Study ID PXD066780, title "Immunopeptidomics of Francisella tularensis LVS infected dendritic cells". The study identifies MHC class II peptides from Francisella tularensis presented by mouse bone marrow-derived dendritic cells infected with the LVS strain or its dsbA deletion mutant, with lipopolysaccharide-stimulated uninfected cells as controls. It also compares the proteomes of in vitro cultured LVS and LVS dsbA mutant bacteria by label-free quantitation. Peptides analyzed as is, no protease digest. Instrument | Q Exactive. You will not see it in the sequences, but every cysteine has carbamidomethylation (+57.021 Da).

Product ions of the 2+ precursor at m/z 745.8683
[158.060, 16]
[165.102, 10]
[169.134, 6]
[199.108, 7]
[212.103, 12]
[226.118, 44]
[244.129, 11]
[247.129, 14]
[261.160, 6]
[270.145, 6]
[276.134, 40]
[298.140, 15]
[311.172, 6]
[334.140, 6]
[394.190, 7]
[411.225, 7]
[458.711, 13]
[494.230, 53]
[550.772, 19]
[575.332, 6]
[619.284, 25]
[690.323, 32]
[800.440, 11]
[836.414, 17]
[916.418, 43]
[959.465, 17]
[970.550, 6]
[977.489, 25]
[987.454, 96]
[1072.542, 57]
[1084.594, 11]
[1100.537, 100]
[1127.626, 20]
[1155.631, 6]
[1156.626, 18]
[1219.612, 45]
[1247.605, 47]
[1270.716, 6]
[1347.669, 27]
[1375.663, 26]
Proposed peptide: GERFEAPEALFQP [confident, 99%]
Modifications: none
Bond coverage: 8 of 12
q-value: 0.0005
Protein match: Actin-related protein 2 (Actr2, P61161)
Protein positions: 256-268
Taxon: Mus musculus
Explained peaks: 226.118 is y2-18, 244.129 is y2, 261.160 is internal LF, 276.134 is internal FQ, 298.140 is internal EAP, 394.190 is b7^2+, 411.225 is internal PEAL, 458.711 is b8^2+, 494.230 is b9^2+, 550.772 is b10^2+, 619.284 is b5, 690.323 is b6, 916.418 is b8, 959.465 is a9, 987.454 is b9, 1072.542 is a10, 1100.537 is b10, 1219.612 is a11, 1247.605 is b11, 1347.669 is a12, 1375.663 is b12